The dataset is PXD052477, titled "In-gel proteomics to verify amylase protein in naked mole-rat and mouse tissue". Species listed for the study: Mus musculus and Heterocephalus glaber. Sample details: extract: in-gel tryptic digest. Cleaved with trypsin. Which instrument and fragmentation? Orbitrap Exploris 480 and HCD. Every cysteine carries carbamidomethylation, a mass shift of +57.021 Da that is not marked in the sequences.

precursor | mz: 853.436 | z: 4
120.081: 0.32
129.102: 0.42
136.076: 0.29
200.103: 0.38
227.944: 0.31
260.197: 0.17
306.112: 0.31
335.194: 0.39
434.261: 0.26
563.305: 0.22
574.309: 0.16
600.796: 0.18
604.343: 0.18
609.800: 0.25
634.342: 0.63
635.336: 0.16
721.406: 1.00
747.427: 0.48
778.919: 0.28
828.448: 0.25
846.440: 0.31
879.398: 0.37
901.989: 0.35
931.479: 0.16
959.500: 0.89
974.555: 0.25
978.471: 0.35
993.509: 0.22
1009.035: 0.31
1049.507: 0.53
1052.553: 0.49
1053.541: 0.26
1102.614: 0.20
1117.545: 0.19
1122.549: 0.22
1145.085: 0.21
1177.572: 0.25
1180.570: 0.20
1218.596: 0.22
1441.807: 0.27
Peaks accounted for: y(3) +STK (335.19); y(4) +V (434.26); y(5) +E (563.31); y(6) +A (634.34); y(7) +I (747.43); y(9) +NL (974.56); y(10) +Q (1102.61); y(13) +PNK (1441.81); y(13)^2 (721.41); y(14)^2 +D (778.92); y(15)^2 +V (828.45); y(16)^2 +F (901.99); y(17)^2 +D (959.50); y(18)^2 +V (1009.04); y(19)^2 +S (1052.55); y(21)^2 +GQ (1145.09); b(3) +GTM[+15.9949] (306.11); b(8) (846.44); b(9) +F (993.51); b(10) +E (1122.55); y(1)-H2O (129.10); immonium F (120.08)
Match: GTM[+15.9949]LGKIEFEGQSVDFVDPNKQNLIAEVSTK
ID confidence: high, 99%
Formula: C149H240N38O51S
Monoisotopic mass: 3409.7075 Da
Explained intensity: 64%
Cleavages seen: 18 of 30
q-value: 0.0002
Stretches of unproven order: G1-M3, L4-E8, G11-Q12, P19-K21, N23-L24, S29-K31